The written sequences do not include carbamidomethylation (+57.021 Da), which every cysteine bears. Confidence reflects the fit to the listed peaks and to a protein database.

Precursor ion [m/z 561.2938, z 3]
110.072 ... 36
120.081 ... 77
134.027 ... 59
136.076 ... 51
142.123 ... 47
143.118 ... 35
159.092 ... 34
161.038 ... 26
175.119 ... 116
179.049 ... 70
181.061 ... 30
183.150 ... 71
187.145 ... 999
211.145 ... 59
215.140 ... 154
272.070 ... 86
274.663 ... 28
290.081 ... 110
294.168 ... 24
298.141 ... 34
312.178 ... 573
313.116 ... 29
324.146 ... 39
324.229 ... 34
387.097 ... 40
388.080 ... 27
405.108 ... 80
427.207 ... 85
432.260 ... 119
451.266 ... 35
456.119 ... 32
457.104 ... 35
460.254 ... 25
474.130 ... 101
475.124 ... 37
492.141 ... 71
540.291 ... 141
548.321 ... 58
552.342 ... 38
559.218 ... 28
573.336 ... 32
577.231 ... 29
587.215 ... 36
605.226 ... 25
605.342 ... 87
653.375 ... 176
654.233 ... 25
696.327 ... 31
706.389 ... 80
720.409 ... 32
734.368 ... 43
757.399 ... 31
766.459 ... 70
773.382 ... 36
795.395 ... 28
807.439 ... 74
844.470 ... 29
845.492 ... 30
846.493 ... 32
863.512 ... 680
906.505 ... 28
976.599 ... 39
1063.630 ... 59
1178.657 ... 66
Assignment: TICQ(+0.98)DSLPLLLDHR
Confidence in the match: 99%
Modifications: deamidation on Q4
Molecular formula: C72H120N20O24S
Monoisotopic mass: 1680.8505 Da
Share of listed intensity explained: 70%
Bonds covered: 11 of 13
Source protein: Hydroperoxide isomerase ALOXE3 (ALOXE3, Q9BYJ1)
Location: 120-133
Precursor neutral mass: 1680.860 Da
Order not shown by the fragments: T1-I2, C3-Q4
Peak assignments:
110.072 ... 36 [imm H]
120.081 ... 77 [none]
134.027 ... 59 [none]
136.076 ... 51 [none]
142.123 ... 47 [none]
143.118 ... 35 [none]
159.092 ... 34 [none]
161.038 ... 26 [none]
175.119 ... 116 [y1]
179.049 ... 70 [none]
181.061 ... 30 [none]
183.150 ... 71 [internal-LP-28]
187.145 ... 999 [a2]
211.145 ... 59 [internal-LP]
215.140 ... 154 [b2]
272.070 ... 86 [none]
274.663 ... 28 [none]
290.081 ... 110 [internal-CQ(+0.98)]
294.168 ... 24 [y2-18]
298.141 ... 34 [none]
312.178 ... 573 [y2]
313.116 ... 29 [none]
324.146 ... 39 [none]
324.229 ... 34 [internal-LPL]
387.097 ... 40 [none]
388.080 ... 27 [none]
405.108 ... 80 [internal-CQ(+0.98)D]
427.207 ... 85 [y3]
432.260 ... 119 [y7^2]
451.266 ... 35 [none]
456.119 ... 32 [none]
457.104 ... 35 [none]
460.254 ... 25 [none]
474.130 ... 101 [none]
475.124 ... 37 [none]
492.141 ... 71 [internal-CQ(+0.98)DS]
540.291 ... 141 [y4]
548.321 ... 58 [none]
552.342 ... 38 [internal-PLLLD]
559.218 ... 28 [none]
573.336 ... 32 [none]
577.231 ... 29 [none]
587.215 ... 36 [none]
605.226 ... 25 [none]
605.342 ... 87 [none]
653.375 ... 176 [y5]
654.233 ... 25 [none]
696.327 ... 31 [none]
706.389 ... 80 [none]
720.409 ... 32 [none]
734.368 ... 43 [y12^2]
757.399 ... 31 [none]
766.459 ... 70 [y6]
773.382 ... 36 [none]
795.395 ... 28 [none]
807.439 ... 74 [none]
844.470 ... 29 [none]
845.492 ... 30 [none]
846.493 ... 32 [y7-17]
863.512 ... 680 [y7]
906.505 ... 28 [none]
976.599 ... 39 [y8]
1063.630 ... 59 [y9]
1178.657 ... 66 [y10]

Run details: Taxon: Homo sapiens. Proteolysis: trypsin. MS2 fragmentation method: HCD.